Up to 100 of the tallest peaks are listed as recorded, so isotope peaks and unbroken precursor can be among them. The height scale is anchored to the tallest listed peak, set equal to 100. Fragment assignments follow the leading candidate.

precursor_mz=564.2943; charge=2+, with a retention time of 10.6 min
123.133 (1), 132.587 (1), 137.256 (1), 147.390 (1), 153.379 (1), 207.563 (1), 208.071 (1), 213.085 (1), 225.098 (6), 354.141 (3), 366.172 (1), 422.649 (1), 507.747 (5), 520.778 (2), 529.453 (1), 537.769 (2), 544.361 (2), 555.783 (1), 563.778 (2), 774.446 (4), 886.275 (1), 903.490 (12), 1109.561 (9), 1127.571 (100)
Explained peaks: 544.361 y4 | 774.446 y6 +TE | 903.490 y7 +E | 520.778 y8 2+ +H | 225.098 b2 +SH | 354.141 b3 +E | 555.783 prec-NH3 2+
Suggested sequence: SHETEQKRL
Confidence: confident
Molecular formula: C46H78N16O17
Calculated mass: 1126.5731 Da
Cleavages seen: 4 of 8
From protein: Bax inhibitor 1 (TMBIM6, P55061)
Organism: Homo sapiens
Order not fixed by the main ion series: T4-E5, Q6-L9

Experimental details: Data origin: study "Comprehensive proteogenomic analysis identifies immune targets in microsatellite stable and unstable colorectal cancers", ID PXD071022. Origin (species): Homo sapiens. Conditions of this sample: material: primary tumor tissue (colon); clinical group: colorectal adenocarcinoma; extract: HLA class I peptides (W6/32 immunoprecipitation). Sample preparation did not include digestion with a protease. These spectra were measured on Orbitrap Ascend.